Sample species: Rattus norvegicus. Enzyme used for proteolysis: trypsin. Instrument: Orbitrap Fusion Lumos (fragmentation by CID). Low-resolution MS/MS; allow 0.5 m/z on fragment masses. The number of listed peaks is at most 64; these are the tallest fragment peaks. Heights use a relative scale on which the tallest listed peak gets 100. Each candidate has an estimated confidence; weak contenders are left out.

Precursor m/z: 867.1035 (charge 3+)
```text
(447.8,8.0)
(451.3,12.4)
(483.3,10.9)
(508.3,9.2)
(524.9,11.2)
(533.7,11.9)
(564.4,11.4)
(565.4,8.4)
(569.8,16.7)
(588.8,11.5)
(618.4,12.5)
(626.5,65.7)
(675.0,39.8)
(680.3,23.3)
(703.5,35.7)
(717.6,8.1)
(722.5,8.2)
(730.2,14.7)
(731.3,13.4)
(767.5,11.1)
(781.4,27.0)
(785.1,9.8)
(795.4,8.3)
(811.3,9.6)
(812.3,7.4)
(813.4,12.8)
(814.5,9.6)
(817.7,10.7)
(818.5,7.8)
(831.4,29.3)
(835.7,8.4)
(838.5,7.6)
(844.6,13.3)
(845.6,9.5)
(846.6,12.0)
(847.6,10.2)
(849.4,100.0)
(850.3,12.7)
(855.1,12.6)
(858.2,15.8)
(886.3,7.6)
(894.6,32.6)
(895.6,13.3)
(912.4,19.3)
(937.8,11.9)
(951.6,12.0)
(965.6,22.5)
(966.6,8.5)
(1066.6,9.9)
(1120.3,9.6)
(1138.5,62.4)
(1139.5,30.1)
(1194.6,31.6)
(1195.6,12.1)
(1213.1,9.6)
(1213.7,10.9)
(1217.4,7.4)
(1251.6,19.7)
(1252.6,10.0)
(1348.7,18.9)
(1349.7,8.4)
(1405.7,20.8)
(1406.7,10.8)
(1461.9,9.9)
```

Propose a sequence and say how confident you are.
(+304.21)-QNAYIATQGPLPETMGDFWR (confidence 0.99)

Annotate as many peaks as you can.
508.3 = y3 | 680.3 = y5 | 811.3 = y6 | 912.4 = y7 | 1138.5 = y9 | 569.8 = y9++ | 626.5 = y10++ | 1405.7 = y12 | 703.5 = y12++ | 767.5 = y13++ | 618.4 = b3 | 781.4 = b4 | 894.6 = b5 | 965.6 = b6 | 1066.6 = b7 | 1194.6 = b8 | 1461.9 = b11 | 1120.3 = b18++ | 1213.1 = b19++ | 722.5 = b11-H2O++ | 886.3 = b14-H2O++ | 951.6 = b15-H2O++ | 675.0 = y11++ or b10++ | 844.6 = b13++ or y15-H2O++ | 1251.6 = b9 or y10 | 1348.7 = y11 or b10 | 895.6 = b5 13C | 966.6 = b6 13C | 1139.5 = y9 13C | 1195.6 = b8 13C | 1406.7 = y12 13C

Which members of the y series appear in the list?
y3, y5, y6, y7, y9, y10, y12 and y13.

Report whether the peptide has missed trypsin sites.
The peptide contains none.

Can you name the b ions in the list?
b3, b4, b5, b6, b7, b8, b11, b18 and b19.